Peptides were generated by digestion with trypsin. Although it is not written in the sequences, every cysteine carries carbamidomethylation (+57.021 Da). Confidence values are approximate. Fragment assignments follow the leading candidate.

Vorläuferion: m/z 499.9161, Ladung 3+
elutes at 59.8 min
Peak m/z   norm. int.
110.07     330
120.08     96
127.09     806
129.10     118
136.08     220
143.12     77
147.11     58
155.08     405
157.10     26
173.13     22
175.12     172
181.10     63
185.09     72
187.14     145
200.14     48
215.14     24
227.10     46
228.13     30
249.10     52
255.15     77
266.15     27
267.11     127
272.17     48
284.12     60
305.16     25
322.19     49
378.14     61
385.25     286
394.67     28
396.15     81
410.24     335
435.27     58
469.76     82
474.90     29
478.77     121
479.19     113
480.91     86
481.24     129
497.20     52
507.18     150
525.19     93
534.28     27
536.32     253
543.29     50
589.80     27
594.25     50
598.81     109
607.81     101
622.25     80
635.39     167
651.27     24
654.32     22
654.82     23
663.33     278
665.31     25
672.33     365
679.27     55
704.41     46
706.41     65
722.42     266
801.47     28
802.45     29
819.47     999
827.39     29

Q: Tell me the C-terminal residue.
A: It is arginine (R).

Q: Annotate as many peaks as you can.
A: 175.12 y1 +R; 322.19 y2 +F; 435.27 y3 +L; 536.32 y4 +T; 635.39 y5 +V; 722.42 y6 +S; 819.47 y7 +P; 410.24 y7²⁺; 478.77 y8²⁺ +H; 543.29 y9²⁺ +E; 607.81 y10²⁺ +E; 672.33 y11²⁺ +E; 480.91 y12³⁺ +P; 155.08 b2 +GP; 284.12 b3 +E; 679.27 b6 +EEH; 305.16 y2-NH3; 704.41 y6-H2O; 801.47 y7-H2O; 802.45 y7-NH3; 469.76 y8-H2O²⁺; 534.28 y9-H2O²⁺; 598.81 y10-H2O²⁺; 663.33 y11-H2O²⁺; 127.09 a2; 651.27 a6; 157.10 int. PS-CO; 185.09 int. PS; 187.14 int. TL-CO; 215.14 int. TL; 227.10 int. PE; 249.10 int. EH-H2O; 267.11 int. EH; 378.14 int. EEH-H2O; 396.15 int. EEH; 525.19 int. EEEH; 622.25 int. PEEEH; 110.07 immonium H; 120.08 immonium F; 481.24 y12³⁺+i

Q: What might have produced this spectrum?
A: {"GPEEEHPSVTLFR": 0.99}